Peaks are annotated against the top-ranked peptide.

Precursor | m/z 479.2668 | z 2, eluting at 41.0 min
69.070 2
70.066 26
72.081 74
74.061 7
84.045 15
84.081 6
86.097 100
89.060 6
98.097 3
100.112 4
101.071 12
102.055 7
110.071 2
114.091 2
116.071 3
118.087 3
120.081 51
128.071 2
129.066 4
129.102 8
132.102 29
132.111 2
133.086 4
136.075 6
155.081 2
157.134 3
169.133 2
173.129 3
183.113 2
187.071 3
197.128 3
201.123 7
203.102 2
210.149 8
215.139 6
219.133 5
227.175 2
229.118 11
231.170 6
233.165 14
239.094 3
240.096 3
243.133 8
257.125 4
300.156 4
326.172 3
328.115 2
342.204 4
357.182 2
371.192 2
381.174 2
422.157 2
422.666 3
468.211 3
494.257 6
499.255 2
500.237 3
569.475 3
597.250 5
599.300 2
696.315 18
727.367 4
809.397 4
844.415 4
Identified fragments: y_1 +L at 132.102, y_2 +V at 231.170, b_2 +VE at 229.118, b_3 +L at 342.204, b_6 +EGA at 599.300, b_7 +Q at 727.367, y_1-18 at 114.091, b_8-17 at 809.397, a_2 at 201.123, int. GA at 129.066, int. EG at 187.071, int. EL-28 at 215.139, int. EL at 243.133, int. GAQ at 257.125, int. LEG at 300.156, int. LEGA at 371.192, immonium V at 72.081, immonium E-18 at 84.045, immonium L/I at 86.097, immonium Q at 101.071, immonium E at 102.055
First choice: VELEGAQVL
Posterior probability: 98%
Other contenders: none close
Modified residues: none | Formula: C42H72N10O15 | Monoisotopic mass: 956.5179 Da | Organism: Homo sapiens | Precursor neutral mass: 956.519 Da | Residues whose order the peaks leave open: V1-E2, E4-A6

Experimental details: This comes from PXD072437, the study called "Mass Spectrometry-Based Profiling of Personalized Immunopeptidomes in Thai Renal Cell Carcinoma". The sample was prepared from Homo sapiens. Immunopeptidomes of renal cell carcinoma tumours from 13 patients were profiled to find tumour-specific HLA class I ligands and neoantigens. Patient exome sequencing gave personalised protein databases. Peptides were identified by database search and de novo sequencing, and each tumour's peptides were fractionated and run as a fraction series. The sample: material: kidney tumour tissue; clinical group: renal cell carcinoma; extract: HLA class I immunopeptides (W6/32 immunoprecipitation); fraction: 3. The peptides under study were measured in the absence of a protease digestion step. The data come from Q Exactive HF.